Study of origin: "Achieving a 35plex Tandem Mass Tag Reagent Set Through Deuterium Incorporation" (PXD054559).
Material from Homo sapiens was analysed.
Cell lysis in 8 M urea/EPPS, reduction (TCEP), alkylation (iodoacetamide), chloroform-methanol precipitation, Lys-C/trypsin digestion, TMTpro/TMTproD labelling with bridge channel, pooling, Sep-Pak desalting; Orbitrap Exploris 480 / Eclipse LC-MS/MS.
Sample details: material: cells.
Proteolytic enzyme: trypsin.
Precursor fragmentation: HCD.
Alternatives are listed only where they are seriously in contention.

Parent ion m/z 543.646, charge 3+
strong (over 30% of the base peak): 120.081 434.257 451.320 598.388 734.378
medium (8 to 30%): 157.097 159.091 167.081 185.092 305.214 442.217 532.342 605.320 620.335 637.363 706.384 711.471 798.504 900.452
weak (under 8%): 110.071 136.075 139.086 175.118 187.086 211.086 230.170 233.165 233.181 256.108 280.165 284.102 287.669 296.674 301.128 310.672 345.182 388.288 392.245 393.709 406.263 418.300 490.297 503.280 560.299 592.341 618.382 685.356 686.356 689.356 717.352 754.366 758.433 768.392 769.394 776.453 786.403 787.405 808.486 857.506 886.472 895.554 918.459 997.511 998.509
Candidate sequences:
- (+304.21)-EWNPSLFK(+304.21) (confidence 99%)
Molecular formula: C65[13C]14H119N13[15N]4O19
Calculated mass: 1627.9219 Da
Measured neutral mass: 1627.916 Da
Fragment matches: 734.378 (b3); 598.388 (y2); 451.320 (y1); 434.257 (b1); 120.081 (imm. F); 620.335 (b2); 167.081 (internal PS-H2O); 711.471 (y3); 159.091 (imm. W); 157.097 (internal PS-CO); 305.214 (intact tag); 900.452 (b5-H2O); 185.092 (internal PS); 706.384 (a3); 798.504 (y4); 592.341 (a2); 717.352 (b3-NH3); 406.263 (a1); 918.459 (b5); 301.128 (internal WN); 895.554 (y5)